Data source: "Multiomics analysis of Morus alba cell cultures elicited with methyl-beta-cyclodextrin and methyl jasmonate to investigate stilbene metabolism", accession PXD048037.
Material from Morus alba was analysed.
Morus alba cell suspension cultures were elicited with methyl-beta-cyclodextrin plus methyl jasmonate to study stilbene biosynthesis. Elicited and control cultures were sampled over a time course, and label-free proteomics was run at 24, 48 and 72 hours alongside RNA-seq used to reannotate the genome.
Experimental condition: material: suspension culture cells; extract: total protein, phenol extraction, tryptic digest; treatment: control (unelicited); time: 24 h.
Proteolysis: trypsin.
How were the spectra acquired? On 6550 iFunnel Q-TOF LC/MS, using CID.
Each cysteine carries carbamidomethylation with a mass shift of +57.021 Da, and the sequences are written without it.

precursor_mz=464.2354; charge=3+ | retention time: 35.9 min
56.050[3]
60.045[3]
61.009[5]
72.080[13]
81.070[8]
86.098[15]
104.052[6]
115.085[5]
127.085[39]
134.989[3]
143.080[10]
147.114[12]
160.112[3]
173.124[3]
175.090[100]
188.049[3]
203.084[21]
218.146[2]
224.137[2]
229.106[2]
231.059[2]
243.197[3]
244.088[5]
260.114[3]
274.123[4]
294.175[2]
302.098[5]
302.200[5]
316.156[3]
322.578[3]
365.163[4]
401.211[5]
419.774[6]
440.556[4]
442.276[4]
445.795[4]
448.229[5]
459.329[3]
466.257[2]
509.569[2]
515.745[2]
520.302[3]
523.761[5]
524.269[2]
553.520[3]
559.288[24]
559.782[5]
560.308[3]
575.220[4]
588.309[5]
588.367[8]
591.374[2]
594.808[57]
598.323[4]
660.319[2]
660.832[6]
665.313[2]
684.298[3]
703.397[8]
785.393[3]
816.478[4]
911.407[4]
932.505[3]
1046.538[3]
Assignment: AMAADDIDEIKAK
Estimated confidence: high
Formula: C58H99N15O22S
Theoretical neutral mass: 1389.6810 Da
Bond coverage: 11 of 12
From protein: Heat shock 70 kDa protein, mitochondrial (L484_014800, W9SKK5)
Peak assignments: 147.114 -> y_1 +K; 218.146 -> y_2 +A; 459.329 -> y_4 +IK; 588.367 -> y_5 +E; 703.397 -> y_6 +D; 816.478 -> y_7 +I; 466.257 -> y_8^2 +D; 1046.538 -> y_9 +D; 559.288 -> y_10^2 +A; 594.808 -> y_11^2 +A; 660.319 -> y_12^2 +M; 440.556 -> y_12^3; 203.084 -> b_2 +AM; 274.123 -> b_3 +A; 575.220 -> b_6 +ADD; 175.090 -> a_2; 115.085 -> internal AA-28; 143.080 -> internal AA; 231.059 -> internal DD; 302.098 -> internal ADD; 86.098 -> L/I immonium; 104.052 -> M immonium